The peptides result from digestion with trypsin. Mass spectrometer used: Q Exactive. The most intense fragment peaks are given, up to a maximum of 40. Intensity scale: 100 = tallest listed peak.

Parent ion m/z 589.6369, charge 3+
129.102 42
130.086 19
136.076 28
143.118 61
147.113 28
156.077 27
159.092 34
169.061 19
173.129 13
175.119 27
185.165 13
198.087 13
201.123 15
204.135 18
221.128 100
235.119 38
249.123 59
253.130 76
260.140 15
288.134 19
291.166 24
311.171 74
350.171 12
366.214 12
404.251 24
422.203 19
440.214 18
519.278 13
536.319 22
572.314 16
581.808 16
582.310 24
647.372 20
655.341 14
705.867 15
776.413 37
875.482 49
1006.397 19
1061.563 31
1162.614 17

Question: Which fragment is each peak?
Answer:
875.482: y8
129.102: y1-H2O
776.413: y7
159.092: imm. W
1061.563: y9
147.113: y1
291.166: y3
404.251: y4
647.372: y6
169.061: b2-H2O
130.086: y1-NH3
204.135: y2
440.214: b5-H2O
1162.614: y10
581.808: y10²⁺
260.140: y5²⁺
705.867: y12²⁺
655.341: y11²⁺
519.278: y5
350.171: int TFT

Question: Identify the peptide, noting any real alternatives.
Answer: EGGITFTWVEKDISGK
Confidence: 99%

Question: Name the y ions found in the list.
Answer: y1, y2, y3, y4, y5, y6, y7, y8, y9, y10, y11 and y12.